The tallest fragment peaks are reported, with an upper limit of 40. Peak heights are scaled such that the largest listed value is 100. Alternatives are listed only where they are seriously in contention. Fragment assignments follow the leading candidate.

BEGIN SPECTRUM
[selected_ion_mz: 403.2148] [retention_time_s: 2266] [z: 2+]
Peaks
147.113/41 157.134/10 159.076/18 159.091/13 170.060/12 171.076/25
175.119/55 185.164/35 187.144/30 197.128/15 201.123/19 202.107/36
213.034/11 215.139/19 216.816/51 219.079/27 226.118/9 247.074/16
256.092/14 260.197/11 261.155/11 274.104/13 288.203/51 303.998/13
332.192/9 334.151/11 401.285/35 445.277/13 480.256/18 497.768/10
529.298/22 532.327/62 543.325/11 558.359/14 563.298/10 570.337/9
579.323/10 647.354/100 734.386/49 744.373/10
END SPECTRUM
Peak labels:
175.119 y1
288.203 y2
401.285 y3
532.327 y4
647.354 y5
734.386 y6
159.076 b2
274.104 b3
256.092 b3-18
219.079 internal DM-28
247.074 internal DM
Peptide: ASDMLIR
Estimated confidence: 99%
PTMs: none
Elemental formula: C33H60N10O11S
Error: -1.6 ppm
Explained intensity: 46%
Cleavages seen: 6 of 6
Taxon: Bos taurus

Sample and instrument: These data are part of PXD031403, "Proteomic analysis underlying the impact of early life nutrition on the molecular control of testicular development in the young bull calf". Origin (species): Bos taurus. Experimental condition: material: testes parenchyma. Proteolytic enzyme: trypsin. Fragmentation was carried out by HCD, with Q Exactive as the instrument.